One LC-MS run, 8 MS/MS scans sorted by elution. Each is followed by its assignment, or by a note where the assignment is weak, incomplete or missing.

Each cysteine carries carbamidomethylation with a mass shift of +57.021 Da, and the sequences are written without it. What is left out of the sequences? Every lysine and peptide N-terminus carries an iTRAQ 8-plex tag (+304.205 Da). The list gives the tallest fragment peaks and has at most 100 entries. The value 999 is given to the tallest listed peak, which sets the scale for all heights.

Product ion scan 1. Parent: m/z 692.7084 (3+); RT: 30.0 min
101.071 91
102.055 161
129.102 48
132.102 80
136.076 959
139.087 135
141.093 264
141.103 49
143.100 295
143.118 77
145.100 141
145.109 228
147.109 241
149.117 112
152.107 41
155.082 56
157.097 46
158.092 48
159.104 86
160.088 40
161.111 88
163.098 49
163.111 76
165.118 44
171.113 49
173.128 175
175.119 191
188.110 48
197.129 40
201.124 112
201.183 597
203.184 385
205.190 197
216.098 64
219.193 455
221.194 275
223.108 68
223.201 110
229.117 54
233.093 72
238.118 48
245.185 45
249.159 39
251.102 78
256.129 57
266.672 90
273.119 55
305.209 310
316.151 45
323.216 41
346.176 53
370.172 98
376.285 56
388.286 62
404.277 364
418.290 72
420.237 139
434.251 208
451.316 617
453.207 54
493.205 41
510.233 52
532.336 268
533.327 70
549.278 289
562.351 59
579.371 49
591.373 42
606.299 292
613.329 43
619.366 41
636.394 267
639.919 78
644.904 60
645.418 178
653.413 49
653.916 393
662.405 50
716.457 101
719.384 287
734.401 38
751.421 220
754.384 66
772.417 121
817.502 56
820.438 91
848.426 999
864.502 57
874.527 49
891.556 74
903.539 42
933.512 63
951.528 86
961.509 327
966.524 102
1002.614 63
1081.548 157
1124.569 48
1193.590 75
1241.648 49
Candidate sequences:
- GDELEIYSLDGQK picked at isotope +1 (confidence 0.98)
Molecular formula: C77[13C]14H147N21[15N]2O31; Calculated monoisotopic mass: 2074.1044 Da; Protein match: Putative restriction endonuclease domain-containing protein (MAE_60640, B0JK32); Order not shown by the fragments: G1-E3
Identified fragments:
101.071 → Q immonium
102.055 → E immonium
136.076 → Y immonium
305.209 → whole tag
316.151 → SLD internal
451.316 → y1
562.351 → y2-NH3
579.371 → y2
606.299 → b3
619.366 → y3-NH3
636.394 → y3
719.384 → b4
734.401 → y4-NH3
751.421 → y4
848.426 → b5
864.502 → y5
933.512 → a6
951.528 → y6
961.509 → b6
1124.569 → b7
1193.590 → b8-H2O

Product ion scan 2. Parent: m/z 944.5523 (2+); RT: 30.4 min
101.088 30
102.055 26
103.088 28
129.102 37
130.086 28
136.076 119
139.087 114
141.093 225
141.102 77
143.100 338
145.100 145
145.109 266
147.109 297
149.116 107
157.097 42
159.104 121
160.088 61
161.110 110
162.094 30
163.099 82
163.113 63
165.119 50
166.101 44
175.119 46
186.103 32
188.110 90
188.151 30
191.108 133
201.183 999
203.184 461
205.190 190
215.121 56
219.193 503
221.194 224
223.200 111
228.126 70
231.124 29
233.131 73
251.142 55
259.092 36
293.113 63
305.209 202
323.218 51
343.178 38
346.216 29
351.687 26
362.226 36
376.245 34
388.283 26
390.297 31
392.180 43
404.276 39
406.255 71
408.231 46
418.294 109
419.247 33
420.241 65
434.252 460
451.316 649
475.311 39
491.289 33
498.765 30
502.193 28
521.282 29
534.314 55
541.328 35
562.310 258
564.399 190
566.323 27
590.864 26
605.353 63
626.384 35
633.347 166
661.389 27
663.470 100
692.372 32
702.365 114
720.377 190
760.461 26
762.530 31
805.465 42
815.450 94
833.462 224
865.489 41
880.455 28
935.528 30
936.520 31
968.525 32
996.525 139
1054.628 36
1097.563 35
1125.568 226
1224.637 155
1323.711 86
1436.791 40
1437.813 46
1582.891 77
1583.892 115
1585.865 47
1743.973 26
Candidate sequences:
- EQASLYEVVIK picked at isotope +1 (confidence 0.99)
Molecular formula: C72[13C]14H143N19[15N]2O25; Calculated monoisotopic mass: 1886.0974 Da; Protein match: Putative SNF2 helicase (MAE_03370, B0JMZ5); Order not shown by the fragments: none
Identified fragments:
102.055 → E immonium
136.076 → Y immonium
305.209 → whole tag
392.180 → YEV internal
406.255 → a1
434.252 → b1
451.316 → y1
534.314 → a2
562.310 → b2
564.399 → y2
605.353 → a3
633.347 → b3
663.470 → y3
702.365 → b4-H2O
720.377 → b4
762.530 → y4
805.465 → a5
815.450 → b5-H2O
833.462 → b5
935.528 → prec-NH3++
968.525 → a6
996.525 → b6
1054.628 → y6
1125.568 → b7
1224.637 → b8
1323.711 → b9
1436.791 → b10

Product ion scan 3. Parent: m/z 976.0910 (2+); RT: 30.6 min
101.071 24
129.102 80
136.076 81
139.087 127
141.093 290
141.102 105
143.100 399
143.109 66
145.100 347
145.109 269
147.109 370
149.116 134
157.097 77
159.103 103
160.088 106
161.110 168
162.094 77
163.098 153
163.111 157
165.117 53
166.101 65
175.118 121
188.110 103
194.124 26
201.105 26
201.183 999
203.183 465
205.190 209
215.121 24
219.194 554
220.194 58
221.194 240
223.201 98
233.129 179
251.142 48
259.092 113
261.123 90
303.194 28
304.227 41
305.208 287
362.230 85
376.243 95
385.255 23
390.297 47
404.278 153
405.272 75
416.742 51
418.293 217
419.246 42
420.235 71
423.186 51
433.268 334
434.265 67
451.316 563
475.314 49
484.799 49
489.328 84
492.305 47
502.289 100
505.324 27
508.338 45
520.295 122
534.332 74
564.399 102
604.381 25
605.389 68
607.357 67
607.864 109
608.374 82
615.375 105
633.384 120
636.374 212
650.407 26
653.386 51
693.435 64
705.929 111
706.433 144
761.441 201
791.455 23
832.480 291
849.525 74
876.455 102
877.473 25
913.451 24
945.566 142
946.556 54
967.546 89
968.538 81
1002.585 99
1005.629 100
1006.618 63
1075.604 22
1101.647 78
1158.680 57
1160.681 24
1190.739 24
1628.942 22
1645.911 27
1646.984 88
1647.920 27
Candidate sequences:
- QSLQAIGVGVELK picked at isotope +1 (confidence 0.99)
Molecular formula: C73[13C]14H152N22[15N]2O25; Calculated monoisotopic mass: 1949.1771 Da; Protein match: Extracellular solute-binding protein (MAE_25130, B0JHI3); Order not shown by the fragments: none
Identified fragments:
101.071 → Q immonium
305.208 → whole tag
405.272 → a1
433.268 → b1
451.316 → y1
492.305 → a2
502.289 → b2-H2O
520.295 → b2
564.399 → y2
605.389 → a3
615.375 → b3-H2O
633.384 → b3
650.407 → y10-H2O++
693.435 → y3
761.441 → b4
832.480 → b5
849.525 → y5
945.566 → b6
1002.585 → b7
1005.629 → y7
1101.647 → b8
1158.680 → b9

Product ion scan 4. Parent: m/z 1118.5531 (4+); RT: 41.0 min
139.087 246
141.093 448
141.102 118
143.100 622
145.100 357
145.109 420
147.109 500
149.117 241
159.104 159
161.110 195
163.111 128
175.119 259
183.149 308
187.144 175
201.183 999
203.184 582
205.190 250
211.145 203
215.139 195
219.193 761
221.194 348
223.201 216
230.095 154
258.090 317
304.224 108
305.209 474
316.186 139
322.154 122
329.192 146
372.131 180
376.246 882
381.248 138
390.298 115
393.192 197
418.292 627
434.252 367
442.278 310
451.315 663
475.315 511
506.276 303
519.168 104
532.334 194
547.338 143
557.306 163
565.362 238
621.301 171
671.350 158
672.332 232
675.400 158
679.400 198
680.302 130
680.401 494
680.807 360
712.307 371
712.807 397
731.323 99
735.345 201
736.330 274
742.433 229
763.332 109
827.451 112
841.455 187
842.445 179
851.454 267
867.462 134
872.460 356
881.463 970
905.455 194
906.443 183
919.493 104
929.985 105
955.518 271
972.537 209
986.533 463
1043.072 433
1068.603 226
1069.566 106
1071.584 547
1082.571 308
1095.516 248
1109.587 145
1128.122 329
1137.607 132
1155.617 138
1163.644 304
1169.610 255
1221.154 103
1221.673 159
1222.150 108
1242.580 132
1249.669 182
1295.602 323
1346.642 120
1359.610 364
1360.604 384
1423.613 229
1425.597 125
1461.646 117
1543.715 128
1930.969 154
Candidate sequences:
- EIVVSPSGEVTM[Oxidation]SEVLEDFIEPYRESNETKGSMR picked at isotope +2 (confidence 0.25)
- EIDHNQHNGHIRYLAEYYAESFQSIRQTWEK (confidence 0.15)
- EIVVSPSGEVTM[Oxidation]SEVLEDFIEPYRESN[Deamidated]ETKGSMR picked at isotope +1 (confidence 0.05)
- EIVVSPSGEVTMSEVLEDFIEPYRESNETKGSM[Oxidation]R picked at isotope +2 (confidence 0.05)
Identified fragments (top candidate):
175.119 → y1
393.192 → y3
434.252 → b1
547.338 → b2
881.463 → y12++
929.985 → y13++

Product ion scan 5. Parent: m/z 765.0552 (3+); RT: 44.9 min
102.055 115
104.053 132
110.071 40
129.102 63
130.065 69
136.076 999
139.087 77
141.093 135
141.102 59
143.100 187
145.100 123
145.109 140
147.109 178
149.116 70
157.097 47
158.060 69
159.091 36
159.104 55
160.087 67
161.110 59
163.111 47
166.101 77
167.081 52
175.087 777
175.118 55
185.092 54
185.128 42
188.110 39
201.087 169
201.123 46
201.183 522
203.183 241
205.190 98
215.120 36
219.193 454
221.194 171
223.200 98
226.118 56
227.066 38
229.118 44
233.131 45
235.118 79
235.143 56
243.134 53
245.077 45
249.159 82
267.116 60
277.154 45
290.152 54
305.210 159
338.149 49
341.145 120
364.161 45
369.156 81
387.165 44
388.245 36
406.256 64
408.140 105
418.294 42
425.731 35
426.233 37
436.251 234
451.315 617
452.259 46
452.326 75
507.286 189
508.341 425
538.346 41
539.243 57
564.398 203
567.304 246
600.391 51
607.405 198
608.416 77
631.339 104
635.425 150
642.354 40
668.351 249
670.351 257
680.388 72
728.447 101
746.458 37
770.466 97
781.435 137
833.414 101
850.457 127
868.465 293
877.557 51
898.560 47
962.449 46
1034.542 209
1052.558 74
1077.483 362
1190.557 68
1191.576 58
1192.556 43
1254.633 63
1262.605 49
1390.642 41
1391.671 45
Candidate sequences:
- MAYYEDLAEMYVGK picked at isotope +2 (confidence 0.99)
Molecular formula: C90[13C]14H159N21[15N]2O30S2; Calculated monoisotopic mass: 2290.1475 Da; Protein match: Geranylgeranyl reductase (chlP, B0JWT7); Order not shown by the fragments: A8-E9
Identified fragments:
102.055 → E immonium
104.053 → M immonium
136.076 → Y immonium
305.210 → whole tag
408.140 → YED internal
436.251 → b1
451.315 → y1
507.286 → b2
508.341 → y2
607.405 → y3
642.354 → a3
670.351 → b3
770.466 → y4
833.414 → b4
962.449 → b5
1077.483 → b6
1190.557 → b7
1390.642 → b9

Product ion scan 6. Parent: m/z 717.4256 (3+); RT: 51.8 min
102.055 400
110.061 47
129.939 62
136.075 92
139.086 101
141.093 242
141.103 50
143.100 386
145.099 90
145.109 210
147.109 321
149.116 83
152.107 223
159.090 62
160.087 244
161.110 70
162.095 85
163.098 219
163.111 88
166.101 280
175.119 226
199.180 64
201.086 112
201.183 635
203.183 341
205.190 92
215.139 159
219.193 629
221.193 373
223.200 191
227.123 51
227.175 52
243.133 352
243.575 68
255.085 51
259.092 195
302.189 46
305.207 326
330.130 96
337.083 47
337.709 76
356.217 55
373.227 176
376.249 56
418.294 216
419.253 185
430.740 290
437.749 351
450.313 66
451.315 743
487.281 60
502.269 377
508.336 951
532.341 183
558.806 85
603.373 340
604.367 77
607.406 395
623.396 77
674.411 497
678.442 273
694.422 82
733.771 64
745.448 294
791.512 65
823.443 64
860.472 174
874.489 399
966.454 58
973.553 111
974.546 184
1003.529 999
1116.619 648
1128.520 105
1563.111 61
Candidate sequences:
- NLAAAEELIELAVGK picked at isotope +1 (confidence 0.99)
Molecular formula: C82[13C]14H165N23[15N]2O29; Calculated monoisotopic mass: 2148.2615 Da; Protein match: Nitrilase homolog (MAE_51130, B0JX48); Order not shown by the fragments: I9-L11
Identified fragments:
102.055 → E immonium
330.130 → AEE internal
356.217 → ELI internal
419.253 → b1
451.315 → y1
508.336 → y2
532.341 → b2
603.373 → b3
607.406 → y3
674.411 → b4
678.442 → y4
745.448 → b5
874.489 → b6
1003.529 → b7
1116.619 → b8

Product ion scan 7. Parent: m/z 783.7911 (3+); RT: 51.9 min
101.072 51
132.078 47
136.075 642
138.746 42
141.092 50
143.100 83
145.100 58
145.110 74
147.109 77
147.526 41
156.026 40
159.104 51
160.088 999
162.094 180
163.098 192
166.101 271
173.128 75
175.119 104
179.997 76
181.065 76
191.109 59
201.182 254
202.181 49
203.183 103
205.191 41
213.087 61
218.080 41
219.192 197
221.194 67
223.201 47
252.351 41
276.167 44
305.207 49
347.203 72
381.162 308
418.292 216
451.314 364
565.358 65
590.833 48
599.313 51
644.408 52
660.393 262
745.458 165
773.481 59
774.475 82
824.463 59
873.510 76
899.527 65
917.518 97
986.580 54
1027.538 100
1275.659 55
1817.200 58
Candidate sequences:
- LNQIGSLTETLQTIALATR picked at isotope +2 (confidence 0.99)
Molecular formula: C95[13C]7H179N28[15N]O33; Calculated monoisotopic mass: 2346.3425 Da; Protein match: Enolase (eno, B0JMP6); Order not shown by the fragments: N2-Q3, G5-S6, L7-T10, I14-L16
Identified fragments:
101.072 → Q immonium
175.119 → y1
276.167 → y2
347.203 → y3
418.292 → b1
644.408 → y6
660.393 → b3
745.458 → y7
773.481 → b4
873.510 → y8
899.527 → b6-H2O
917.518 → b6
986.580 → y9

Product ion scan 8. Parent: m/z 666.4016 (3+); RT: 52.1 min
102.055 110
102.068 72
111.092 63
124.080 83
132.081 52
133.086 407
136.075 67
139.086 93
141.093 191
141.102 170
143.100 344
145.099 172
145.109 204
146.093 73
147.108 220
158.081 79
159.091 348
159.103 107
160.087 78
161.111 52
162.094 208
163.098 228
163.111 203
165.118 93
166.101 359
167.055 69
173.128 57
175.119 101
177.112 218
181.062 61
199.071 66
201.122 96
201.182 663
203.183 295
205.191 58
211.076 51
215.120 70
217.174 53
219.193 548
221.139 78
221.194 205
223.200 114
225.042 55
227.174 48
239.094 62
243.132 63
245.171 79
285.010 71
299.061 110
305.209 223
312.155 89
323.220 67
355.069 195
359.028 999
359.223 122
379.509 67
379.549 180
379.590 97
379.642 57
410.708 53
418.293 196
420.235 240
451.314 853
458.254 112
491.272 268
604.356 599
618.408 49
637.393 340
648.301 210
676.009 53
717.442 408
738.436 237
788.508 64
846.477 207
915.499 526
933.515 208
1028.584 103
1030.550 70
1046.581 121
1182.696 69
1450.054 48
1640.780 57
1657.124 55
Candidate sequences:
- DALLESLLVTWK picked at isotope +1 (confidence 0.99)
Molecular formula: C79[13C]14H154N20[15N]2O25; Calculated monoisotopic mass: 1995.1866 Da; Protein match: EF-hand domain-containing protein (MAE_23670, B0JH37); Order not shown by the fragments: L8-V9
Identified fragments:
102.055 → E immonium
159.091 → W immonium
305.209 → whole tag
420.235 → b1
451.314 → y1
491.272 → b2
604.356 → b3
637.393 → y2
717.442 → b4
738.436 → y3
846.477 → b5
915.499 → b6-H2O
933.515 → b6
1028.584 → b7-H2O
1046.581 → b7

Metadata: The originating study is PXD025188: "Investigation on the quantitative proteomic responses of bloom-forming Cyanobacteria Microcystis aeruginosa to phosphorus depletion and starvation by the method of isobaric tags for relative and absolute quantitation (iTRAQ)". Organism: Microcystis aeruginosa. Experimental condition: strain: FACHB-905; material: cells; medium: BG-11 with varied phosphorus; time: 7 days; mixed conditions: phosphorus 5.4 mg/L (2 replicates), 0.054 mg/L (3 replicates), 0 mg/L (3 replicates); fraction: SCX fraction 5. The peptides result from digestion with trypsin. The peptide ions were fragmented by HCD; the mass spectrometer was Q Exactive HF.